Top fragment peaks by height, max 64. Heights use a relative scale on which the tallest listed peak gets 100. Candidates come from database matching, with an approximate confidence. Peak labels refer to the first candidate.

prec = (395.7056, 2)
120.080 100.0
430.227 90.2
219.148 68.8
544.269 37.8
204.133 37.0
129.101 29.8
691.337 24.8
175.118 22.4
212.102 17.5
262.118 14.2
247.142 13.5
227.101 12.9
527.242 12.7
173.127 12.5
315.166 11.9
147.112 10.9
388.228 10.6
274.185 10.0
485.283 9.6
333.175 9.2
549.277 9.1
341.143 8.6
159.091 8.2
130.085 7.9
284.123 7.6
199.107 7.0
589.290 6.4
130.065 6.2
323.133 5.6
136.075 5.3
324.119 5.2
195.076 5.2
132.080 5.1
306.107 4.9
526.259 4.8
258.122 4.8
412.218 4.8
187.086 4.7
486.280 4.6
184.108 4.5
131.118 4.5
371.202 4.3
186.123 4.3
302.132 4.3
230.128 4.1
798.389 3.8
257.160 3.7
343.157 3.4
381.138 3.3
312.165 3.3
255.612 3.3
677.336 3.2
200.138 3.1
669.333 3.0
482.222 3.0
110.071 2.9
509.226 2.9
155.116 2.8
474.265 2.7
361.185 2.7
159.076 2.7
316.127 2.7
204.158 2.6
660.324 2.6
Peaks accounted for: [(120.080, "imm(F)"), (129.101, "y1-H2O"), (130.085, "y1-NH3"), (147.112, "y1"), (184.108, "NP-CO internal"), (186.123, "y2-H2O"), (199.107, "PE-CO internal"), (204.133, "y2"), (212.102, "NP internal"), (219.148, "a2"), (227.101, "PE internal"), (247.142, "b2"), (262.118, "FN internal"), (284.123, "PEG internal"), (315.166, "y3-H2O"), (323.133, "NPE-H2O internal"), (333.175, "y3"), (341.143, "NPE internal"), (361.185, "b3"), (412.218, "y4-H2O"), (430.227, "y4"), (526.259, "y5-H2O"), (527.242, "y5-NH3"), (544.269, "y5"), (691.337, "y6")]
Match: VFNPEGK - 99%
Molecular formula: C36H55N9O11; Calculated monoisotopic mass: 789.4021 Da; Precursor error: -6.9 ppm; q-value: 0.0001; From protein: General transcription factor 3C polypeptide 4 (GTF3C4, Q9UKN8); Position in protein: 150-156; Stretches of unproven order: none

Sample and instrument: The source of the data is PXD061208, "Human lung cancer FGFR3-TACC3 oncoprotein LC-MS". Organism(s): Homo sapiens. Recorded for this sample: strain: A549; material: cell lysate immunoprecipitate; extract: anti-FLAG immunoprecipitation. Peptides were generated by digestion with trypsin. Note that the data were acquired on Orbitrap Exploris 480 with HCD fragmentation.